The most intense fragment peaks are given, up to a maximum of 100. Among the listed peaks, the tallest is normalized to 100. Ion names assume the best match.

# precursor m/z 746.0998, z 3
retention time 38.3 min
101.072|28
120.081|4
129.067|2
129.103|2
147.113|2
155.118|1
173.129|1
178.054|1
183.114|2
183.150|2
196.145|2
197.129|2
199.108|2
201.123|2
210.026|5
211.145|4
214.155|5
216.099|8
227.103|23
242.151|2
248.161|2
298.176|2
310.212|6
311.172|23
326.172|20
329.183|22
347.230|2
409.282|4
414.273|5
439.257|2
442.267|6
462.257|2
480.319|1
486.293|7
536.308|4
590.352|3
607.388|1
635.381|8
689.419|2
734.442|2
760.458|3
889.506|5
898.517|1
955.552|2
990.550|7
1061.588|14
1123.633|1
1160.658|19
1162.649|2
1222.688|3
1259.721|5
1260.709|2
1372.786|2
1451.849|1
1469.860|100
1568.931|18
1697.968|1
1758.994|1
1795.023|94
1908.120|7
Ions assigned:
147.113 → y(1)
248.161 → y(2)
347.230 → y(3)
462.257 → y(4)
590.352 → y(5)
689.419 → y(6)
760.458 → y(7)
889.506 → y(8)
990.550 → y(9)
1061.588 → y(10)
1160.658 → y(11)
1259.721 → y(12)
1469.860 → y(14)
1568.931 → y(15)
1697.968 → y(16)
1795.023 → y(17)
1908.120 → y(18)
201.123 → b(2)
329.183 → b(3)
442.267 → b(4)
129.103 → y(1)-H2O
1451.849 → y(14)-H2O
183.114 → b(2)-H2O
311.172 → b(3)-H2O
173.129 → a(2)
414.273 → a(4)
183.150 → IP-CO internal
197.129 → VP internal
199.108 → PE-CO internal
211.145 → IP internal
214.155 → QI-CO internal
216.099 → SQ internal
227.103 → PE internal
242.151 → QI internal
310.212 → VPL internal
326.172 → PEV internal
409.282 → VPLV internal
439.257 → IPEV internal
480.319 → PLVVA internal
536.308 → PEVPL internal
635.381 → PEVPLV internal
101.072 → immonium Q
Best candidate: ISQIPEVPLVVATEAVKDVTK
Posterior probability: 0.99
Chemical formula: C101H174N24O32 | Calculated mass: 2235.2726 Da | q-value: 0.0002 | Species: Acanthamoeba castellanii

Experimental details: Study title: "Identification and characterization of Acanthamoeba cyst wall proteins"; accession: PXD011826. Taxon: Acanthamoeba castellanii str. Neff. Digestion of the proteins employed trypsin.